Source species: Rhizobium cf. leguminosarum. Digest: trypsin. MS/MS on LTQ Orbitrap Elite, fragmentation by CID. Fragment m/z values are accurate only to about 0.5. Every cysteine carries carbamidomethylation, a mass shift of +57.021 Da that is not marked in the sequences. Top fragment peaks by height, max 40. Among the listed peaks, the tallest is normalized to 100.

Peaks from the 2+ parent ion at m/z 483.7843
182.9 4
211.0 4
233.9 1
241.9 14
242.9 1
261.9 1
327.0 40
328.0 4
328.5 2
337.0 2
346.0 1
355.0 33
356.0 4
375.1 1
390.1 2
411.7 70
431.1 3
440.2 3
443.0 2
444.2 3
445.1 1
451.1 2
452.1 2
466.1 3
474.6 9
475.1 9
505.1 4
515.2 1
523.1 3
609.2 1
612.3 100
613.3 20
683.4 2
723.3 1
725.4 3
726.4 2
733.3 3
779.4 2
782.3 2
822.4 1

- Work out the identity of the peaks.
  444.2,y4
612.3,y6 +PA
725.4,y7 +L
411.7,y8²⁺ +P
440.2,y9²⁺ +G
241.9,b3 +SGP
355.0,b4 +L
452.1,b5 +P
523.1,b6 +A
733.3,b8 +PI
505.1,b6-H2O
327.0,a4
474.6,precursor-H2O²⁺
356.0,b4 13C
613.3,y6 13C
726.4,y7 13C

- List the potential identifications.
  - SGPLPAPISK [0.99]

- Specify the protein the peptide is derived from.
  Aconitate hydratase (BMW22_23065, A0A1L3ZEW3, Rhizobium leguminosarum), residues 520 to 529 (not unique: other genes encoding it, 11).

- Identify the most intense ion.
  The signal at m/z 612.3 corresponds to y6, namely the last 6 residues (PAPISK), charge 1+.